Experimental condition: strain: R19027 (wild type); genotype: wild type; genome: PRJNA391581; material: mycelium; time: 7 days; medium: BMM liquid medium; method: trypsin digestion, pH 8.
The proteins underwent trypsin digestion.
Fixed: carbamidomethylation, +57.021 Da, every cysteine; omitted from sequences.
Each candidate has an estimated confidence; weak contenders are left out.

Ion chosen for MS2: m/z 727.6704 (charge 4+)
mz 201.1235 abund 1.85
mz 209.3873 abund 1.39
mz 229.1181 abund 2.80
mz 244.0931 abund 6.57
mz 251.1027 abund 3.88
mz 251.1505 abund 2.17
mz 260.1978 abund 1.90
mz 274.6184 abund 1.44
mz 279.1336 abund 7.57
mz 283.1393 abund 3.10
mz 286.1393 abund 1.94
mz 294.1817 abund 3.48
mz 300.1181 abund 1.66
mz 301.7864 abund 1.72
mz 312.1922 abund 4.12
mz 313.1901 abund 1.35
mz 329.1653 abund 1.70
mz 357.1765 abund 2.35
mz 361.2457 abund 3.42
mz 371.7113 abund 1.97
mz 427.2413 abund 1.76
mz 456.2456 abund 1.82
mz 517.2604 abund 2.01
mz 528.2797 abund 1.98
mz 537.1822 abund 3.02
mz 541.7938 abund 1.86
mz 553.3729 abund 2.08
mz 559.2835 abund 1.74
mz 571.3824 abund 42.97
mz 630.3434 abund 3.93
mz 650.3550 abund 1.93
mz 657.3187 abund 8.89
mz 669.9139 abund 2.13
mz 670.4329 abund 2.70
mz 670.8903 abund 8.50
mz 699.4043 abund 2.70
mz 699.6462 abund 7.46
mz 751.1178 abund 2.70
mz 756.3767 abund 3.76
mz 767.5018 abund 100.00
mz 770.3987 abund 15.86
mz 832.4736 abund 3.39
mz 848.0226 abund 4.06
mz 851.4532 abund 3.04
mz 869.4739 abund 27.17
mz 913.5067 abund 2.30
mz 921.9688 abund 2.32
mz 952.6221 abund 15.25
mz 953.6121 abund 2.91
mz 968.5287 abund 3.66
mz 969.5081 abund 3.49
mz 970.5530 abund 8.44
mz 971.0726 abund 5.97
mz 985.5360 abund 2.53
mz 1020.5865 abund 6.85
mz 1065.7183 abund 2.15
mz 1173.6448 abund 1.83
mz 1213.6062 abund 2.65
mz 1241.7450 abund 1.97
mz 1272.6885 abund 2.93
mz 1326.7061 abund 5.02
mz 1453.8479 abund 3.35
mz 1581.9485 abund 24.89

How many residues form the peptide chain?
Peptide length = 27 residues.

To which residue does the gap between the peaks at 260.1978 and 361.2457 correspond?
gap=101.0479; residue=threonine (T); residue mass=101.0477

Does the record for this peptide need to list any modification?
No modifications to list.

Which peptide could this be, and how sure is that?
LDGKNEIVVNMIKDTTALGKPVPLTLK - 99%

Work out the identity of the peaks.
a2 = 201.1235; b2 = 229.1181; int. NE = 244.0931; y2 = 260.1978; b3 = 286.1393; int. PVP = 294.1817; int. PLT = 312.1922; b6 2+ = 329.1653; int. NEI = 357.1765; y3 = 361.2457; int. NEIV = 456.2456; b5 = 528.2797; b10 2+ = 541.7938; y5-H2O = 553.3729; y5 = 571.3824; b6 = 657.3187; y13 2+ = 669.9139; y21 3+ = 751.1178; y7 = 767.5018; b7 = 770.3987; y16 2+ = 848.0226; b8-H2O = 851.4532; b8 = 869.4739; b17 2+ = 921.9688; y9 = 952.6221; b9 = 968.5287; b18-H2O 2+ = 969.5081; y18 2+ = 970.5530; y10 = 1065.7183; b11 = 1213.6062; b12 = 1326.7061; y14 = 1453.8479; y15 = 1581.9485

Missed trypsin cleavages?
Missed cleavages: 2; C-terminal to K4 and K13.

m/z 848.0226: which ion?
The peak at m/z 848.0226 is the ion y16 2+, which here means the last 16 residues (IKDTTALGKPVPLTLK), charge 2+.